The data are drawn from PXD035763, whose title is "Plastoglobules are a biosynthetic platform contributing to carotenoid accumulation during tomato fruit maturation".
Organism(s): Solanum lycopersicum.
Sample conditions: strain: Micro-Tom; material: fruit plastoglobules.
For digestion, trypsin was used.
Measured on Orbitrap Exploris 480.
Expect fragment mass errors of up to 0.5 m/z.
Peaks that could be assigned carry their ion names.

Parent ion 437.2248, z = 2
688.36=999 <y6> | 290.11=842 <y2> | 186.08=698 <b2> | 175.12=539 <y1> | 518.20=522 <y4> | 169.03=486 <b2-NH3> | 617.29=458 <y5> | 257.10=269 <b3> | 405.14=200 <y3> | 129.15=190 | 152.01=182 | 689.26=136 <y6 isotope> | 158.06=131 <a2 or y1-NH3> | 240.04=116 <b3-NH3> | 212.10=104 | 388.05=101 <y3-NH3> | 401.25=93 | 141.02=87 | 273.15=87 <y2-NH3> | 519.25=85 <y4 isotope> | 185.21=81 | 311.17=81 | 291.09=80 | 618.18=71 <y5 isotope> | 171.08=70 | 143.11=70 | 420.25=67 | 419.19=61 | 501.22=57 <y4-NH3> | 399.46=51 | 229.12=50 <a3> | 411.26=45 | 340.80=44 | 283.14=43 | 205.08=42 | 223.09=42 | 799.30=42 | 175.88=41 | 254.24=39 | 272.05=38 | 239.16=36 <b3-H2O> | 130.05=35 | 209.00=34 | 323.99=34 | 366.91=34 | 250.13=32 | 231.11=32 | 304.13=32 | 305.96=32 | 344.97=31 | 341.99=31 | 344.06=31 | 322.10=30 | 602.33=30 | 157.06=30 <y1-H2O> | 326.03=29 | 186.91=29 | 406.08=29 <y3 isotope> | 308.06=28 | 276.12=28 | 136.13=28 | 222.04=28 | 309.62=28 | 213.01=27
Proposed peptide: GQAVLDDR - secure, 99%
Calculated monoisotopic mass: 872.4352 Da; Precursor error: -0.2 ppm; Share of listed intensity explained: 73%; Source protein: Cupin type-1 domain-containing protein (LOC101258989, A0A3Q7IWI5); Position in protein: 373-380